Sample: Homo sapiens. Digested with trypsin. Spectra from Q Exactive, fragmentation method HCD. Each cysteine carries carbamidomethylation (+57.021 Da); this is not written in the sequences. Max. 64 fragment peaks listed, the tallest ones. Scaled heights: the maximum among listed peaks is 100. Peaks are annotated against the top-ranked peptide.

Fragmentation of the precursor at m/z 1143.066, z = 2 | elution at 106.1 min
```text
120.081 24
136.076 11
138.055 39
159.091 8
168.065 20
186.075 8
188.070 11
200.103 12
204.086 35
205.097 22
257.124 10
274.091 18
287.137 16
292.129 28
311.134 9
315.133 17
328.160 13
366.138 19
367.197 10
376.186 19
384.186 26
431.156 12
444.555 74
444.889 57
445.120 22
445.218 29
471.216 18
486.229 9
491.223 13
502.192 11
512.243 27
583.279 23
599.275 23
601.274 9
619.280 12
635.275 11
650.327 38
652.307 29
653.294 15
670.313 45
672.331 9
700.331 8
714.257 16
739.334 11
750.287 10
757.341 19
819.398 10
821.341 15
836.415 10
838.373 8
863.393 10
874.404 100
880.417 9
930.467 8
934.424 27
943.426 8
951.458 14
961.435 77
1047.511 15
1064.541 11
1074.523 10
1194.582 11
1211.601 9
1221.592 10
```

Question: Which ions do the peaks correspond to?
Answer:
mz,ion
205.097,y1 +W
292.129,y2 +S
491.223,y4 +QA
619.280,y5 +Q
874.404,y8 +PSA
961.435,y9 +S
1074.523,y10 +L
1221.592,y11 +F
376.186,b3 +IDF
880.417,b7
951.458,b8 +A
1064.541,b9 +L
1211.601,b10 +F
601.274,y5-H2O
943.426,y9-H2O
700.331,b6-NH3
863.393,b7-NH3
934.424,b8-NH3
1047.511,b9-NH3
1194.582,b10-NH3
287.137,internal-SAQ
328.160,internal-AQQ
384.186,internal-PSAQ
512.243,internal-PSAQQ
583.279,internal-PSAQQA
120.081,Imm-F
136.076,Imm-Y
159.091,Imm-W

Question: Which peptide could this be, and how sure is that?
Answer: IDFLNNYALFLSPSAQQASW, probability 0.99

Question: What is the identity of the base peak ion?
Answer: The peak at m/z 874.404 is the ion y8, which here means the last 8 residues (PSAQQASW), charge 1+.

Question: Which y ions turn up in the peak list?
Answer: y1, y2, y4, y5, y8, y9, y10 and y11.

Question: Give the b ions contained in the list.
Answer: b3, b7, b8, b9 and b10.

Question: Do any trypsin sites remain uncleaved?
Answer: No.